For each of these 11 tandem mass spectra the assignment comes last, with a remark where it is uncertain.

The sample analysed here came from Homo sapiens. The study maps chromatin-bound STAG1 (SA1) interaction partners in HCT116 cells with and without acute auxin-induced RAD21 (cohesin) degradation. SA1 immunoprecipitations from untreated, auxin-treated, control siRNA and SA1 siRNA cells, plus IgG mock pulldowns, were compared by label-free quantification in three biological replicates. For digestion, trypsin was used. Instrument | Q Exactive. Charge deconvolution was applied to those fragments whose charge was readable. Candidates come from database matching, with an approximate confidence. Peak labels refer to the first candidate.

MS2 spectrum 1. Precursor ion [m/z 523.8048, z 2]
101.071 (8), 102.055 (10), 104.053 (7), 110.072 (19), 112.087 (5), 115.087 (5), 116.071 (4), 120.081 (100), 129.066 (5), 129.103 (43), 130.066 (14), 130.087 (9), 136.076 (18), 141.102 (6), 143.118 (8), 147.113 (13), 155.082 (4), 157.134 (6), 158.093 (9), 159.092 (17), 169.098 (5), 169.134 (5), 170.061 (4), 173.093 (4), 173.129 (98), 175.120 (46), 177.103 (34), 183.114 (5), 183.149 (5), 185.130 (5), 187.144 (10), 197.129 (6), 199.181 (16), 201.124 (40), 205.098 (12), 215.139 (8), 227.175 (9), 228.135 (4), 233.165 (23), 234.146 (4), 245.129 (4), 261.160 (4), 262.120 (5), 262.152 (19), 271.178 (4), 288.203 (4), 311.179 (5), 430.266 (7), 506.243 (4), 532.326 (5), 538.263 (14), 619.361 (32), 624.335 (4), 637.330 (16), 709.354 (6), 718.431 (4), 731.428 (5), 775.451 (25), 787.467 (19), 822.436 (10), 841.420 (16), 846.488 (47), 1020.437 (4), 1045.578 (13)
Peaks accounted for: 175.120 = y1 +R; 288.203 = y2 +L; 532.326 = y4 +LM; 619.361 = y5 +S; 718.431 = y6 +V; 775.451 = y7 +G; 846.488 = y8 +A; 201.124 = b2 +SL; 158.093 = y1-NH3; 271.178 = y2-NH3; 183.114 = b2-H2O; 173.129 = a2; 228.135 = int AGV; 104.053 = imm. M; 112.087 = imm. R-NH3
Leading candidate: SLAGVSLMLR
Estimated confidence: very high
Other possibilities: none
Formula: C45H83N13O13S
Matched intensity: 36%
Observed mass: 1045.595 Da
Order not fixed by the main ion series: S1-L2, L7-M8

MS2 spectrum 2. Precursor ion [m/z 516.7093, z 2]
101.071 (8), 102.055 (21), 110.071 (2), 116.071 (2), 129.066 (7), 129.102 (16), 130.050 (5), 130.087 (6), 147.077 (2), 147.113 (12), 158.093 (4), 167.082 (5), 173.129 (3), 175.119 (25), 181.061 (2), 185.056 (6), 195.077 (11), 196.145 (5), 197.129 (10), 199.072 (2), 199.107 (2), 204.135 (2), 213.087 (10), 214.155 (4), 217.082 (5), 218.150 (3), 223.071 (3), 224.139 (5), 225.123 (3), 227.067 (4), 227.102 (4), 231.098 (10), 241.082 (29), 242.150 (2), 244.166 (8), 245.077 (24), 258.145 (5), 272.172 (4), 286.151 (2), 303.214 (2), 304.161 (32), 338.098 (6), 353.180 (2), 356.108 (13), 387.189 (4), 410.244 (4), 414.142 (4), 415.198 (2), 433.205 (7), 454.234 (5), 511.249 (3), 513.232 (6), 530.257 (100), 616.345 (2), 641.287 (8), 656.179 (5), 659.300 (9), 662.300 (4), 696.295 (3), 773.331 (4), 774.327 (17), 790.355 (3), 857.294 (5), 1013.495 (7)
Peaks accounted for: 175.119 = y1 +R; 304.161 = y2 +E; 433.205 = y3 +E; 530.257 = y4 +P; 659.300 = y5 +E; 774.327 = y6 +D; 158.093 = y1-NH3; 286.151 = y2-H2O; 415.198 = y3-H2O; 513.232 = y4-NH3; 641.287 = y5-H2O; 241.082 = b2-H2O; 356.108 = b3-H2O; 102.055 = a1; 231.098 = a2; 199.107 = int EP-CO; 217.082 = int ED-CO; 227.067 = int ED-H2O; 227.102 = int EP; 245.077 = int ED
Leading candidate: EEDEPEER
Estimated confidence: very high
Other possibilities: none
Formula: C40H61N11O21
Matched intensity: 60%
Observed mass: 1031.404 Da
Order not fixed by the main ion series: none

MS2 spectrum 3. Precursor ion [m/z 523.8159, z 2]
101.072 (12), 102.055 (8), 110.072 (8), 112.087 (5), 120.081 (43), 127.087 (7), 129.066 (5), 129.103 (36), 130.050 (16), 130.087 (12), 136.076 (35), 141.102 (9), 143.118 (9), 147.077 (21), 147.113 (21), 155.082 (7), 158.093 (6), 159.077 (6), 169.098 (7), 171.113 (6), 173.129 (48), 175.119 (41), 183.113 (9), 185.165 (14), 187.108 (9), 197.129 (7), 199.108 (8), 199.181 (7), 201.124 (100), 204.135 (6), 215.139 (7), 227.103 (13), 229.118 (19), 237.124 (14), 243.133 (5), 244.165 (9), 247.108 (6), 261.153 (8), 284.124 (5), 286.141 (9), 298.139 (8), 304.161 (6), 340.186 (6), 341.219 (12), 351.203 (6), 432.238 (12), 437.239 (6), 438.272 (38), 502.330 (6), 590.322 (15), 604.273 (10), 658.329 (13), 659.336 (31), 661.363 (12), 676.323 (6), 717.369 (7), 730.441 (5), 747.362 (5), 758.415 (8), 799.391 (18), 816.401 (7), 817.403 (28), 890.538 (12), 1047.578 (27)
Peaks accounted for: 147.113 = y1 +K; 244.165 = y2 +P; 341.219 = y3 +P; 438.272 = y4 +P; 890.538 = y8; 130.087 = y1-NH3; 129.103 = a2; 102.055 = imm. E
Leading candidate: VGPELLPPPK
Estimated confidence: high
Other possibilities: none
Formula: C50H83N11O13
Matched intensity: 16%
Observed mass: 1045.617 Da
Order not fixed by the main ion series: V1-G2, P3-L6

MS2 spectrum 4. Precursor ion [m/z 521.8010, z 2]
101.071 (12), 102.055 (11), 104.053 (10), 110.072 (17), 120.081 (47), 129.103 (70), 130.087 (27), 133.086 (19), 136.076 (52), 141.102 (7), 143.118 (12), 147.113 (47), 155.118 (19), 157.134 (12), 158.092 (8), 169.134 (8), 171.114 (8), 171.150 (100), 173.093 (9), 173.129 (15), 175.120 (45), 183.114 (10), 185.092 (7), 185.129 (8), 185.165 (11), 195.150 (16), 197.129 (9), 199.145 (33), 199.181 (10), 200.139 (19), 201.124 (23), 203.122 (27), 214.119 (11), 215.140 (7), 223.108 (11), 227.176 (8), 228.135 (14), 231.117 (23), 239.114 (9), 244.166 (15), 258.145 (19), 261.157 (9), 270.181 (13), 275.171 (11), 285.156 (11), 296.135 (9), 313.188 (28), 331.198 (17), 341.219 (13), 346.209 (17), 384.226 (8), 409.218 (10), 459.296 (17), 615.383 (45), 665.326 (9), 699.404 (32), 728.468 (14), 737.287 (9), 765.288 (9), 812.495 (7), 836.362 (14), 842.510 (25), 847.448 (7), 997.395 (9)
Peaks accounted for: 147.113 = y1 +K; 331.198 = y3 +PS; 699.404 = y7; 812.495 = y8 +L; 231.117 = b2 +VM; 129.103 = y1-H2O; 130.087 = y1-NH3; 313.188 = y3-H2O; 384.226 = y4-H2O; 203.122 = a2; 104.053 = imm. M
Leading candidate: VMLPSLAPSK
Estimated confidence: high
Other possibilities: none
Formula: C47H83N11O13S
Matched intensity: 25%
Observed mass: 1041.587 Da
Order not fixed by the main ion series: V1-M2, P4-A7, P8-S9

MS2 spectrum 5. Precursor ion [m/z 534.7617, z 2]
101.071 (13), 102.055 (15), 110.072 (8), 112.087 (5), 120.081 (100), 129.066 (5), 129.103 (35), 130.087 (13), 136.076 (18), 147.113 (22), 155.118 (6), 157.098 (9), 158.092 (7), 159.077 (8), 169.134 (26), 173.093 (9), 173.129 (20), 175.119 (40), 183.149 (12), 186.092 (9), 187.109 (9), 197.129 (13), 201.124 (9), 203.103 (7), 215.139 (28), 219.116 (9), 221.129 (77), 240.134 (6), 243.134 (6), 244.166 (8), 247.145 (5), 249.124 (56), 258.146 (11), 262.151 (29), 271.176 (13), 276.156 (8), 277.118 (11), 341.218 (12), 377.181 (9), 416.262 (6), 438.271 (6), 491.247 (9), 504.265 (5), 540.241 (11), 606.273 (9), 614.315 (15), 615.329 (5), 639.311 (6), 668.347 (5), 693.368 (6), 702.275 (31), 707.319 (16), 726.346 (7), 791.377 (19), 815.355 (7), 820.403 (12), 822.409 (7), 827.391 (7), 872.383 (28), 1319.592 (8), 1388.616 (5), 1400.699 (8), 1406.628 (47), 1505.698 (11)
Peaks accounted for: 175.119 = y1 +R; 416.262 = y3 +IQ; 820.403 = y6 +QEM[+15.9949]; 249.124 = b2 +TF; 377.181 = b3 +Q; 158.092 = y1-NH3; 221.129 = a2; 101.071 = imm. Q; 102.055 = imm. E; 112.087 = imm. R-NH3; 120.081 = imm. F
Leading candidate: TFQEM[+15.9949]IQR
Estimated confidence: high
Other possibilities: none
Formula: C45H73N13O15S
Matched intensity: 34%
Observed mass: 1067.509 Da
Order not fixed by the main ion series: T1-F2, E4-M5, I6-Q7

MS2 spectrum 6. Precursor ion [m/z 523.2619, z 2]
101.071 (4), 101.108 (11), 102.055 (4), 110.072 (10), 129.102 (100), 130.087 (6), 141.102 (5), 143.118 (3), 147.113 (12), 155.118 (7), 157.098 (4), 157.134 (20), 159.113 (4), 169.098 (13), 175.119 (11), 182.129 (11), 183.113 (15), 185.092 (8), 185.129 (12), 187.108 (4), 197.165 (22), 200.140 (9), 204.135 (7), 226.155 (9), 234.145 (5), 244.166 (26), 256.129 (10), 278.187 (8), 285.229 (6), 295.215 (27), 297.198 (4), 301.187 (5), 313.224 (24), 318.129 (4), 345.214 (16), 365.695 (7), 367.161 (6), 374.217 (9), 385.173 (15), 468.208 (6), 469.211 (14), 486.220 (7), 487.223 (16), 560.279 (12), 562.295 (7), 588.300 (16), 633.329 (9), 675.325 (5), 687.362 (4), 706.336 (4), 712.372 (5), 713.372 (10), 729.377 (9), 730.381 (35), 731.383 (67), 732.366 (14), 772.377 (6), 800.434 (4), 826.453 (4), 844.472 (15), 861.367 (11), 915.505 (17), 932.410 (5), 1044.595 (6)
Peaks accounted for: 147.113 = y1 +K; 204.135 = y2 +G; 588.300 = y6; 675.325 = y7 +S; 772.377 = y8 +P; 187.108 = b2 +VS; 129.102 = y1-H2O; 130.087 = y1-NH3; 169.098 = b2-H2O; 256.129 = b3-H2O; 159.113 = a2; 101.108 = imm. K
Leading candidate: VSSPSPATDGK
Estimated confidence: high
Other possibilities: none
Formula: C43H72N12O18
Matched intensity: 25%
Observed mass: 1044.509 Da
Order not fixed by the main ion series: V1-S2, P6-D9

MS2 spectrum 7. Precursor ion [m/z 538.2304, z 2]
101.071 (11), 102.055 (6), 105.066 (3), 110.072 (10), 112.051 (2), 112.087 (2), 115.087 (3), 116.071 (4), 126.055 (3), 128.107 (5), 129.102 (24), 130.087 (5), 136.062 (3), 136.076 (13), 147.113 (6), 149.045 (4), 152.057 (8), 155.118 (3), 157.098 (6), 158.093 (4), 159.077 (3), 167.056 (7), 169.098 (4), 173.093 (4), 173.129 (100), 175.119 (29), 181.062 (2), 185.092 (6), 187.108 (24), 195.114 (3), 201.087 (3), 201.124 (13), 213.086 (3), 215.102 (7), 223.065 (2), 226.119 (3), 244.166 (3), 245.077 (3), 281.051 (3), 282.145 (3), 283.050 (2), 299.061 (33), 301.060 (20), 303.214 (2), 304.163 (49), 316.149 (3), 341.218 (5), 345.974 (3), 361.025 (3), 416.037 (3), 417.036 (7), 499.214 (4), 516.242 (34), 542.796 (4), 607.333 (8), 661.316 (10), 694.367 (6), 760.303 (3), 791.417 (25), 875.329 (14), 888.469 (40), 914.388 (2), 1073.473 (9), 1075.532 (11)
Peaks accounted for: 175.119 = y1 +R; 304.163 = y2 +E; 516.242 = y4 +PD; 760.303 = y6 +ED; 875.329 = y7 +D; 201.124 = b2 +TV; 316.149 = b3 +D; 158.093 = y1-NH3; 499.214 = y4-NH3; 173.129 = a2; 102.055 = imm. E; 112.087 = imm. R-NH3
Leading candidate: TVDEDPDER
Estimated confidence: very high
Other possibilities: none
Formula: C42H66N12O21
Matched intensity: 40%
Observed mass: 1074.446 Da
Order not fixed by the main ion series: T1-V2, E4-D5, P6-D7

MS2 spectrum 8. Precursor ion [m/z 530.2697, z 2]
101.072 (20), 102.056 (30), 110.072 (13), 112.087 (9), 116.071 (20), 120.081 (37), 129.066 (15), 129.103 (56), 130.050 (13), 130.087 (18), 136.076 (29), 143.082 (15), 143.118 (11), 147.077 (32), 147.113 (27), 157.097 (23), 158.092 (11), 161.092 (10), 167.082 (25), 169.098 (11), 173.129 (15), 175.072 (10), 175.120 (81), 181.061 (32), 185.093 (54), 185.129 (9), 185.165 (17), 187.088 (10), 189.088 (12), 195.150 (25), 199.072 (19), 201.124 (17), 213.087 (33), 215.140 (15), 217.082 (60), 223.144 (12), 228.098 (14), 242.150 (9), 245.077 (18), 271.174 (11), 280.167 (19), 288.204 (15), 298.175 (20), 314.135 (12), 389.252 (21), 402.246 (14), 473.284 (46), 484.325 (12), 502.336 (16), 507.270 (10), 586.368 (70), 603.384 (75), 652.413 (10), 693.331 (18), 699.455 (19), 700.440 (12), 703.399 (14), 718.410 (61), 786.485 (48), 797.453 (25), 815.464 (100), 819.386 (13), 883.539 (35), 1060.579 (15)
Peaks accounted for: 175.120 = y1 +R; 288.204 = y2 +L; 389.252 = y3 +T; 502.336 = y4 +L; 603.384 = y5 +T; 718.410 = y6 +D; 815.464 = y7 +P; 245.077 = b2 +DE; 158.092 = y1-NH3; 271.174 = y2-NH3; 484.325 = y4-H2O; 797.453 = y7-H2O; 217.082 = a2; 314.135 = a3; 102.056 = imm. E; 112.087 = imm. R-NH3
Leading candidate: DEPDTLTLR
Estimated confidence: very high
Other possibilities: none
Formula: C44H74N12O18
Matched intensity: 35%
Observed mass: 1058.525 Da
Order not fixed by the main ion series: D1-E2

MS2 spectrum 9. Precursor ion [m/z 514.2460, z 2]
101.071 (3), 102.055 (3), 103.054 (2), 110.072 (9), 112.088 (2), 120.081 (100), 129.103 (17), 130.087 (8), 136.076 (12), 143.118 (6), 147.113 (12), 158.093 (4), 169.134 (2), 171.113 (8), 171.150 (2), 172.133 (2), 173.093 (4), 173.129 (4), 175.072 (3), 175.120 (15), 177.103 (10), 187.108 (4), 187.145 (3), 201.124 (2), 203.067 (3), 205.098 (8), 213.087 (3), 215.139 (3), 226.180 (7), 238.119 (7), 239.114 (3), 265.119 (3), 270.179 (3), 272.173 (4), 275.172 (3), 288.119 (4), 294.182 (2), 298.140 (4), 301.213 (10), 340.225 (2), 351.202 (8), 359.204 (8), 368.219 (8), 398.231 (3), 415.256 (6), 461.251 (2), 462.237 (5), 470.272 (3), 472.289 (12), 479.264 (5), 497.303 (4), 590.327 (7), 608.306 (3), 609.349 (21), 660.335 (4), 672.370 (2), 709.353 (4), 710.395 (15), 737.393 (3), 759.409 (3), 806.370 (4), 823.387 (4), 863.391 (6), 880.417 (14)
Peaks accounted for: 147.113 = y1 +K; 294.182 = y2 +F; 351.202 = y3 +G; 479.264 = y4 +Q; 608.306 = y5 +E; 709.353 = y6 +T; 880.417 = y8 +GN; 205.098 = b2 +FG; 129.103 = y1-H2O; 130.087 = y1-NH3; 461.251 = y4-H2O; 462.237 = y4-NH3; 806.370 = y7-NH3; 863.391 = y8-NH3; 177.103 = a2; 101.071 = imm. Q; 102.055 = imm. E; 120.081 = imm. F
Leading candidate: FGNTEQGFK
Estimated confidence: very high
Other possibilities: none
Formula: C46H66N12O15
Matched intensity: 47%
Observed mass: 1026.477 Da
Order not fixed by the main ion series: none

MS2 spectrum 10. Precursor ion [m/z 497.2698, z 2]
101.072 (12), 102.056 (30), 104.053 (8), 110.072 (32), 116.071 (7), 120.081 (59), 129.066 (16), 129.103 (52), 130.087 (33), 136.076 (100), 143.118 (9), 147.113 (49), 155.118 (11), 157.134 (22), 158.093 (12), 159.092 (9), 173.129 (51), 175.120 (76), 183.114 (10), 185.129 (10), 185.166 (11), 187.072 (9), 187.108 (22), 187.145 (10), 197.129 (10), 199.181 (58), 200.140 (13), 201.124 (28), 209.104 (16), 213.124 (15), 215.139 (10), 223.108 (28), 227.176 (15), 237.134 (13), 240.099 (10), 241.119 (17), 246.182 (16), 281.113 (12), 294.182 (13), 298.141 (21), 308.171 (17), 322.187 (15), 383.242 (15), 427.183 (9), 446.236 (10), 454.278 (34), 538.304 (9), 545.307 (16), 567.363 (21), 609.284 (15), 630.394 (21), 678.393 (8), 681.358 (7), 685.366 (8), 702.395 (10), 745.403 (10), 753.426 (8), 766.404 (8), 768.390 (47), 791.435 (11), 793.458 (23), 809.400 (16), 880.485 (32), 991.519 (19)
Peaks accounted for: 175.120 = y1 +R; 630.394 = y5; 793.458 = y6 +Y; 158.093 = y1-NH3; 102.056 = a1; 101.072 = imm. Q; 136.076 = imm. Y
Leading candidate: EAYTQILR
Estimated confidence: moderate
Other possibilities: none
Observed mass: 992.525 Da

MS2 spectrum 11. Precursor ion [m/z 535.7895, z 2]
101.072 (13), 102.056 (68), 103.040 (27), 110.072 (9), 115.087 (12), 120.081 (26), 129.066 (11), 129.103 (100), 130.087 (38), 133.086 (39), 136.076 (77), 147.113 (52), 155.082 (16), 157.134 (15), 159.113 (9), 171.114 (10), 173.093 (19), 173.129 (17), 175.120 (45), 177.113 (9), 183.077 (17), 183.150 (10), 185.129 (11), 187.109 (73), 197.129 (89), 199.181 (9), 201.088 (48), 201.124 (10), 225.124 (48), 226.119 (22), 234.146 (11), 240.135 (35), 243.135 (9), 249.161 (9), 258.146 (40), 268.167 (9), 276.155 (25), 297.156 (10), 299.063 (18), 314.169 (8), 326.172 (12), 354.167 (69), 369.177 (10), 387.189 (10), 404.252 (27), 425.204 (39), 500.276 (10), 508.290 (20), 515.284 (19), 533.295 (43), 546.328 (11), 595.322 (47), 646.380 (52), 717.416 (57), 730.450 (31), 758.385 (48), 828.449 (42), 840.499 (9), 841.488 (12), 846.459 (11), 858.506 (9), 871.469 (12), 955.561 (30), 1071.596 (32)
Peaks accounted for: 147.113 = y1 +K; 276.155 = y2 +E; 404.252 = y3 +K; 533.295 = y4 +E; 646.380 = y5 +L; 717.416 = y6 +A; 846.459 = y7 +E; 225.124 = b2 +[-17.0265]-QL; 354.167 = b3 +E; 425.204 = b4 +A; 129.103 = y1-H2O; 130.087 = y1-NH3; 258.146 = y2-H2O; 515.284 = y4-H2O; 828.449 = y7-H2O; 197.129 = a2; 326.172 = a3; 314.169 = int LEA; 369.177 = int EKE-H2O; 387.189 = int EKE; 500.276 = int LEKE; 101.072 = imm. Q; 102.056 = imm. E
Leading candidate: [-17.0265]-QLEALEKEK
Estimated confidence: very high
Other possibilities: none
Formula: C47H79N11O17
Matched intensity: 50%
Observed mass: 1069.564 Da
Order not fixed by the main ion series: Q1-L2